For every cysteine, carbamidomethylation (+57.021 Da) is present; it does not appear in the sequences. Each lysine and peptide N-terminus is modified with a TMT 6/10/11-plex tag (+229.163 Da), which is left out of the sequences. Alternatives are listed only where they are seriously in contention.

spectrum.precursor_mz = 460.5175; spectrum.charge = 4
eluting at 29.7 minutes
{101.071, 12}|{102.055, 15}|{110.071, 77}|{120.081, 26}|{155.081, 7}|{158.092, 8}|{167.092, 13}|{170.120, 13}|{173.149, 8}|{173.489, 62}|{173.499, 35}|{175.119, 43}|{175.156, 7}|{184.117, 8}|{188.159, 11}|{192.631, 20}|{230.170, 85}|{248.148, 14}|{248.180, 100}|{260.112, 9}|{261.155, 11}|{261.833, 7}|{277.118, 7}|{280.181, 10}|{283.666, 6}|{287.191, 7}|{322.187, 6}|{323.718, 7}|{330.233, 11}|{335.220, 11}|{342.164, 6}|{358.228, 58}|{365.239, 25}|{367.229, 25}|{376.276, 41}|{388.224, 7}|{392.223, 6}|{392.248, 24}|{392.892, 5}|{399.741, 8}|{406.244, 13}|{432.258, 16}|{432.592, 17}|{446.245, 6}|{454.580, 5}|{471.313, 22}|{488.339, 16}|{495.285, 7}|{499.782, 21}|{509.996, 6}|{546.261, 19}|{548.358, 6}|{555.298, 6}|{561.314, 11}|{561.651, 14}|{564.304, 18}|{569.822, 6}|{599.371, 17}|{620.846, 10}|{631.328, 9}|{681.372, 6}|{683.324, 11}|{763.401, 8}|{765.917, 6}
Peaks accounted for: 101.071 [Imm-Q], 102.055 [Imm-E], 110.071 [Imm-H], 230.170 [cleaved tag], 330.233 [a1+], 335.220 [y3++], 358.228 [b1+], 376.276 [y1+], 399.741 [y4++], 471.313 [b2+], 499.782 [y6++], 555.298 [y7-H2O++], 564.304 [y7++], 599.371 [b3+], 620.846 [y8++]
Best hit: QLQLEAEEHRK
Conf.: 0.99
PTMs: only the fixed ones; Theoretical neutral mass: 1838.0416 Da; Matched intensity: 36%; Cleavages seen: 8 of 10; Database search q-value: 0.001; Residues whose order the peaks leave open: A6-E7, H9-R10

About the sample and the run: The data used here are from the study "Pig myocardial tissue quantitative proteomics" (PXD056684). The sample was taken from Sus scrofa domesticus. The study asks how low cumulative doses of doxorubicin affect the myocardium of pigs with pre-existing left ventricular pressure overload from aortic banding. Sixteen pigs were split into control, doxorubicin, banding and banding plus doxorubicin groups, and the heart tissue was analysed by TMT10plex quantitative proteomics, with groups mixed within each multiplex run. Sample conditions: strain: Large White; material: myocardial tissue. Peptides were produced with trypsin as the protease. Fragment spectra were generated by HCD and measured on Orbitrap Fusion.